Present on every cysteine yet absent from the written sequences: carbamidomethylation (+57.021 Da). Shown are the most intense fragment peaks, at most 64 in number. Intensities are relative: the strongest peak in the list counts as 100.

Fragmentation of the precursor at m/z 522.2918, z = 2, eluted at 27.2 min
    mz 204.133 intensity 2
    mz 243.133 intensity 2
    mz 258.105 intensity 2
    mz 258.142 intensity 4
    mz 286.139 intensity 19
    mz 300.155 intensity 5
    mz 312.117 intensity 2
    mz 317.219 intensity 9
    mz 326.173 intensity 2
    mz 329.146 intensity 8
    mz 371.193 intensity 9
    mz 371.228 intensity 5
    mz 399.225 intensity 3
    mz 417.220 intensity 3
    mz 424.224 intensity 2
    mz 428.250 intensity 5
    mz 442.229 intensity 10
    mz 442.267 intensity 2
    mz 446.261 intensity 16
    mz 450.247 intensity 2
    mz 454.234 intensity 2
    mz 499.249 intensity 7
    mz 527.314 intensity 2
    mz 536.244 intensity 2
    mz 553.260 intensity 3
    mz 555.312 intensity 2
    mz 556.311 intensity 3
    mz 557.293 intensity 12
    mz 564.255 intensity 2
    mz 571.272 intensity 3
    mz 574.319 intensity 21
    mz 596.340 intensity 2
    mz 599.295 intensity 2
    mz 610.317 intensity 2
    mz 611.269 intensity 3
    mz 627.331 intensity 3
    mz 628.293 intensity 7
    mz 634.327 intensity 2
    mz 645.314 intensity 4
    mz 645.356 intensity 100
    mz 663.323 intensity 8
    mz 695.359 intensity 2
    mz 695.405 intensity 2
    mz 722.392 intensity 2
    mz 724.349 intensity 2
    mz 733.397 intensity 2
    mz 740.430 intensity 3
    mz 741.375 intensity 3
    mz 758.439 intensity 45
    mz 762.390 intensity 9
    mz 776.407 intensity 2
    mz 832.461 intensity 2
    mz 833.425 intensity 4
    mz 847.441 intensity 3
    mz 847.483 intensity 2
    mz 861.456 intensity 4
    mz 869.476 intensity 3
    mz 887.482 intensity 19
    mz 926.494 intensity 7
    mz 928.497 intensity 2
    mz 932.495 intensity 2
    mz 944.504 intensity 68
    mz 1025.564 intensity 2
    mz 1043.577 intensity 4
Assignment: VGEIAQELGK
Posterior probability: 99%
Other contenders: none found
PTMs: none
Elemental formula: C45H78N12O16
Mass error: +3.0 ppm
Intensity explained: 77%
Bonds covered: 8 of 9
From protein: Tryptophan synthase beta chain (trpB, P12290)
Species: Caulobacter vibrioides
Neutral mass: 1042.569 Da
Annotation:
204.133,y2
243.133,int EI
258.142,a3
286.139,b3
300.155,int GEI
317.219,y3
329.146,int AQE
371.193,int QEL
371.228,a4
399.225,b4
428.250,y4-H2O
442.229,int EIAQ
446.261,y4
556.311,y5-H2O
557.293,y5-NH3
574.319,y5
645.356,y6
740.430,y7-H2O
758.439,y7
869.476,y8-H2O
887.482,y8
926.494,y9-H2O
944.504,y9
1043.577,prec

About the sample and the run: The analysed material came from Caulobacter vibrioides NA1000. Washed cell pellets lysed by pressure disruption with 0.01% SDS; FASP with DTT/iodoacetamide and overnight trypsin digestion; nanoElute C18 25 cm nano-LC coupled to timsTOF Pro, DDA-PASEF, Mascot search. Recorded for this sample: strain: NA1000; material: whole cells. Protease for the digest: trypsin. Note that the instrument was timsTOF Pro.